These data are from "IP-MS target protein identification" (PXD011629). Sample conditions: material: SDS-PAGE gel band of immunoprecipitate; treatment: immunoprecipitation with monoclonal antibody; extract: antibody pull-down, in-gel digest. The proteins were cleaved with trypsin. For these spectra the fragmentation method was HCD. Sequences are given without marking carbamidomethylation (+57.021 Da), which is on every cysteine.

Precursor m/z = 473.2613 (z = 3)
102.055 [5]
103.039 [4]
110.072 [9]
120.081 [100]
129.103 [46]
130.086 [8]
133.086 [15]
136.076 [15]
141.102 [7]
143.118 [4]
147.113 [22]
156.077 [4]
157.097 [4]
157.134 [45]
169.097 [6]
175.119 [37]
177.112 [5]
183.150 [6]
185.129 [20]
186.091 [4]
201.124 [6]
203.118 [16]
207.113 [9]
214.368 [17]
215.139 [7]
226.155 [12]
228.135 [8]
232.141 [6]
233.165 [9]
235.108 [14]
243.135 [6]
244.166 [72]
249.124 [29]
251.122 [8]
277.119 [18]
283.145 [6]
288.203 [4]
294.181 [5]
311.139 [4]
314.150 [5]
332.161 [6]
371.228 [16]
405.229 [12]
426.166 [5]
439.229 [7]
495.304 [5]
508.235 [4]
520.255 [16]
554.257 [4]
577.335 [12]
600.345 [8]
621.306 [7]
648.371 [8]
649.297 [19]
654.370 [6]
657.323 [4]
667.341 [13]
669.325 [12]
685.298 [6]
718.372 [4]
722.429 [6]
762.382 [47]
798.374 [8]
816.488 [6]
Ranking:
  LAETQNIAPSFVK	90%
Modifications: none
Elemental formula: C64H104N16O20
Calculated monoisotopic mass: 1416.7613 Da
Mass error: +0.6 ppm
Share of listed intensity explained: 32%
Peak identities:
mz,ion
120.081,imm F
129.103,y1-H2O
157.134,a2
147.113,y1
185.129,b2
577.335,y5
130.086,y1-NH3
648.371,y6
332.161,PSF internal
314.150,PSF-H2O internal
102.055,imm E
657.323,b6